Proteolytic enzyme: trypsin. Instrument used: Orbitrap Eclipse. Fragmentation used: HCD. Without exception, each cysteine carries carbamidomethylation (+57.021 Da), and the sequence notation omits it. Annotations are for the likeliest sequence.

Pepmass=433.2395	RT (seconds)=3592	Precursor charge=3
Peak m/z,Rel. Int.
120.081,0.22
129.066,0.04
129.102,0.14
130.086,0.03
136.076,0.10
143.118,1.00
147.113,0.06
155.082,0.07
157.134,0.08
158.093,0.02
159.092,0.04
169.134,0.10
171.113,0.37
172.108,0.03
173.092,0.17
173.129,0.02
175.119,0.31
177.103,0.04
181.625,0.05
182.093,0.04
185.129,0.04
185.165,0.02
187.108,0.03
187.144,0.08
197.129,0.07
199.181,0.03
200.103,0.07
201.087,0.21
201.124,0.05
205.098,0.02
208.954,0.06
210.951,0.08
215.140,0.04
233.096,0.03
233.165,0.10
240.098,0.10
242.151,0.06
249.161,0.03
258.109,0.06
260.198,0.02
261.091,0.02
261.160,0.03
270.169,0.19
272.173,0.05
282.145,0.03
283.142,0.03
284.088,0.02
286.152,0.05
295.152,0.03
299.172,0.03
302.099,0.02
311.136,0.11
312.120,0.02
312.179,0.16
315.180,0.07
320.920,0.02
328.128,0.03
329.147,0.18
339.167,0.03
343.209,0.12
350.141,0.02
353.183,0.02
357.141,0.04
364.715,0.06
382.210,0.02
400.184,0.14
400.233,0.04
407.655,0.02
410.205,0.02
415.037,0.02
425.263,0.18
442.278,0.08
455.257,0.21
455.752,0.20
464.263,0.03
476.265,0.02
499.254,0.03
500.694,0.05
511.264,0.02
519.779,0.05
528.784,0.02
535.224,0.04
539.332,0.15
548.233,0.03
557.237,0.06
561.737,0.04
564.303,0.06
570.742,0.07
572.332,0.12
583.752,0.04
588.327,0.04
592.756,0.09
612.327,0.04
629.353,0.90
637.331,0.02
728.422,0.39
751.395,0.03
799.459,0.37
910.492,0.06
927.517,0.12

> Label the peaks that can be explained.
imm. F	120.081
a(2)	143.118
int LA-CO	157.134
y(1)-NH3	158.093
b(2)	171.113
int QA-CO	172.108
int AE-CO	173.092
y(1)	175.119
int GF-CO	177.103
int LA	185.129
int QA	200.103
int AE	201.087
int GF	205.098
int FI-CO	233.165
int EQ-H2O	240.098
b(3)	242.151
int EQ	258.109
int FI	261.160
y(2)-NH3	295.152
int QAV	299.172
int AEQ-H2O	311.136
y(2)	312.179
y(5) 2+	315.180
int AEQ	329.147
b(4)-H2O	353.183
y(6) 2+	364.715
int AEQA	400.184
y(7) 2+	400.233
y(3)	425.263
y(8)-NH3 2+	455.752
y(8) 2+	464.263
b(5)	499.254
y(9)-H2O 2+	519.779
y(9) 2+	528.784
y(10) 2+	564.303
y(4)	572.332
y(5)-NH3	612.327
y(5)	629.353
y(6)	728.422
y(7)	799.459
y(8)-NH3	910.492
y(8)	927.517

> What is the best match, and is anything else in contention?
1. GLAEQAVGFIHR (0.99)

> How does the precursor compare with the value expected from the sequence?
+2.2 ppm, based on a calculated m/z of 433.2386.

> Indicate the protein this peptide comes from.
Steryl-sulfatase (LOC113838854, A0A9J7K1Z7), residues 331 to 342.

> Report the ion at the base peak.
m/z: 143.118 | Ion: a(2) | Description: the first 2 residues (GL), charge 1+, minus CO